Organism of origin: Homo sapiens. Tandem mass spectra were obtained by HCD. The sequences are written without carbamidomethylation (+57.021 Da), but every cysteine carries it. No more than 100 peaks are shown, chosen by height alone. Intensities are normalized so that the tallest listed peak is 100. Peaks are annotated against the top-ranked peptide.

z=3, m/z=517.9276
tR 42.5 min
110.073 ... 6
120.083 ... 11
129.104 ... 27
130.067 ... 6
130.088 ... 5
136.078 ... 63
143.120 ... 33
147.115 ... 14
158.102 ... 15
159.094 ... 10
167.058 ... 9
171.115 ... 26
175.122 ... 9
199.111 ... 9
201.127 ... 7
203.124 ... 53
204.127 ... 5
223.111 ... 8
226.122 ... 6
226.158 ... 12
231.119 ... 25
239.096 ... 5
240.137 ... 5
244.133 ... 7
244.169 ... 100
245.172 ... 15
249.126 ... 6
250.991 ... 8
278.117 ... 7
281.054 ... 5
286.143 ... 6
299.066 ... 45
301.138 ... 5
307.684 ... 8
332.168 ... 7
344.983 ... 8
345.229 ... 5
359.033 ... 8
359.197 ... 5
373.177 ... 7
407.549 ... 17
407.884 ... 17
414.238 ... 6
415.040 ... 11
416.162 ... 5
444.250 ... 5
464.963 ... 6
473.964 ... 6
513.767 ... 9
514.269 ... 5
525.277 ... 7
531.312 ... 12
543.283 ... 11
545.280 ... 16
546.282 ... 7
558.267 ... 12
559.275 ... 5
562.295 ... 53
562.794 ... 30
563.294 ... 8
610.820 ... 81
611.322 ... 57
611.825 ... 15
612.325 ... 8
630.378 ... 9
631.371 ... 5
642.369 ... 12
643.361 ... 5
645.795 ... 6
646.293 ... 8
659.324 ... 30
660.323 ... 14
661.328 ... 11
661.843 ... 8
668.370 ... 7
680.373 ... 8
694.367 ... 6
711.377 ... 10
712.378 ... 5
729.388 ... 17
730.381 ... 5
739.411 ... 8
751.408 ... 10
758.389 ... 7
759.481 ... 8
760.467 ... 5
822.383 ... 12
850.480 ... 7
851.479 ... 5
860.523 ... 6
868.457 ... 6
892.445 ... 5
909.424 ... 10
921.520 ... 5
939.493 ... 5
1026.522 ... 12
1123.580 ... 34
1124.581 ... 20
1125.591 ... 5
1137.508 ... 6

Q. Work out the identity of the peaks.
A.
immonium H 110.073
immonium W 159.094
y1+ 175.122
a2+ 203.124
a2+ 13C 204.127
b2+ 231.119
b3+ 332.168
y3+ 345.229
y11+++ 407.549
y11+++ 13C 407.884
y9++ 513.767
y9++ 13C 514.269
y4+ 531.312
y10++ 562.295
y10++ 13C 562.794
y10++ 13C2 563.294
y11++ 610.820
y11++ 13C 611.322
y11++ 13C2 611.825
y11++ 13C3 612.325
y5+ 668.370
y6+ 739.411
y7+ 868.457
y8+ 939.493
y9+ 1026.522
y10+ 1123.580
y10+ 13C 1124.581
y10+ 13C2 1125.591

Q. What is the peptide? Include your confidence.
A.
1. MVTPPSAEAHWAVR | 90%
Another precursor seems to contribute: GLDKEVSYNWDPK, charge 3, m/z 517.59; its peaks: y1+ 147.115, b2+ 171.115, y2+ 244.169, b3+ 286.143, y3+ 359.197, b4+ 414.238, b5+ 543.283, y4+ 545.280, y5+ 659.324, b7+ 729.388, y7+ 909.424